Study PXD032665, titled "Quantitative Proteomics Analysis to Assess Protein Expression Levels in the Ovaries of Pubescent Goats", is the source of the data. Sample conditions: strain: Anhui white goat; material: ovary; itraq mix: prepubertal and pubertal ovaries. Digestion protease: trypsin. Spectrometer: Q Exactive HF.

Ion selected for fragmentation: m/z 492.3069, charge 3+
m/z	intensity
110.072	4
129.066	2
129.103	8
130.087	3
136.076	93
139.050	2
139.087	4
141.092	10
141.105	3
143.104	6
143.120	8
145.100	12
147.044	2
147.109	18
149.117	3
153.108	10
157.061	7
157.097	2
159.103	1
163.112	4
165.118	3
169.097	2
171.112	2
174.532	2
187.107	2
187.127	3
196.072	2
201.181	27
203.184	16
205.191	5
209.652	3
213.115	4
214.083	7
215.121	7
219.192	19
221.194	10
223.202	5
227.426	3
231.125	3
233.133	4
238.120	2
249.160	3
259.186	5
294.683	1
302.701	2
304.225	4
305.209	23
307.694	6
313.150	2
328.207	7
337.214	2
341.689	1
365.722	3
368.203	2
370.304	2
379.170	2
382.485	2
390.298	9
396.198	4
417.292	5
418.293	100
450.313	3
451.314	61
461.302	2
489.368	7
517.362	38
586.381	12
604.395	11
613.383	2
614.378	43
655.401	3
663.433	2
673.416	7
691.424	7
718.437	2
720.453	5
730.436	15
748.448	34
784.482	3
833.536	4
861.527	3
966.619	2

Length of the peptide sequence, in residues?
Residue count: 8.

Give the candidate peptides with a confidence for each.
[+304.2054]-LVSSGIYK[+304.2054], secure

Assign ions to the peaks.
mz,ion
136.076,immonium Y
169.097,internal VS-H2O
171.112,internal GI
187.107,internal VS
305.209,intact tag
307.694,y_2²⁺
390.298,a_1
418.293,b_1
451.314,y_1
489.368,a_2
517.362,b_2
586.381,b_3-H2O
604.395,b_3
614.378,y_2
663.433,a_4
673.416,b_4-H2O
691.424,b_4
720.453,a_5
730.436,b_5-H2O
748.448,b_5
784.482,y_4
833.536,a_6
861.527,b_6

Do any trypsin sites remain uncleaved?
Missed cleavages: none.

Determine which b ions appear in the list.
b1, b2, b3, b4, b5 and b6.

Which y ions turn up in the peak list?
y1, y2 and y4.

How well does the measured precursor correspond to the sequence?
m/z calculated: 492.3078. Resulting error: -1.9 ppm.